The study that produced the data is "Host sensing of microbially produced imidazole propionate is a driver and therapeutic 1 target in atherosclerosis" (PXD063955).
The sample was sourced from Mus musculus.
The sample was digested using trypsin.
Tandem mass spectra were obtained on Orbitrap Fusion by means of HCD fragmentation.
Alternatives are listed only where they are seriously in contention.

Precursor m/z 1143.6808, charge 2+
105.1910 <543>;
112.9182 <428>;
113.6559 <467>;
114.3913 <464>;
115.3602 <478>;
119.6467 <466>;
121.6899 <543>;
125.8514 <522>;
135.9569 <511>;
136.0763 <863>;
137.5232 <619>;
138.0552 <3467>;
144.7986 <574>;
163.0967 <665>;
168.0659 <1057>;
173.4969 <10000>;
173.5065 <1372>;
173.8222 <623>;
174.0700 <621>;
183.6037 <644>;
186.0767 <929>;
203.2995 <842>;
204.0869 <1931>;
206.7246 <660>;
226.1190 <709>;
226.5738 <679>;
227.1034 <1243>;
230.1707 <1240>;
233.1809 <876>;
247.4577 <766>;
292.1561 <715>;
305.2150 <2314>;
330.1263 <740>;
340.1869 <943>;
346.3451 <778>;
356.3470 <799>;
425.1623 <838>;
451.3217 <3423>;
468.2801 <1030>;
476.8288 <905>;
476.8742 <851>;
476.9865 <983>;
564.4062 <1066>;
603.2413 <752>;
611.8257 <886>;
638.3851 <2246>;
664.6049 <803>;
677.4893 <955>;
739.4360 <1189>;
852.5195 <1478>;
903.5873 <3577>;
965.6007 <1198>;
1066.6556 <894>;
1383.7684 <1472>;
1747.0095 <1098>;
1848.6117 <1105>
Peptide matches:
1) (tmtpro)-YGLTLLTTTDPELIK(tmtpro)	99%
Chemical formula: C93[13C]14H178N18[15N]4O31; Share of listed intensity explained: 33%; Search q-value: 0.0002; Protein match: Mitotic spindle assembly checkpoint protein MAD2A (Mad2l1, Q9Z1B5); Taxon: Mus musculus; Residues the ladder does not order: G2-L3, T8-D10, P11-E12
Assignments: y1 at 451.3217 | y2 at 564.4062 | y3 at 677.4893 | y5 at 903.5873 | b1 at 468.2801 | b3 at 638.3851 | b4 at 739.4360 | b5 at 852.5195 | b6 at 965.6007 | b7 at 1066.6556 | b10 at 1383.7684 | internal PEL at 340.1869 | imm. Y at 136.0763 | tag ion at 305.2150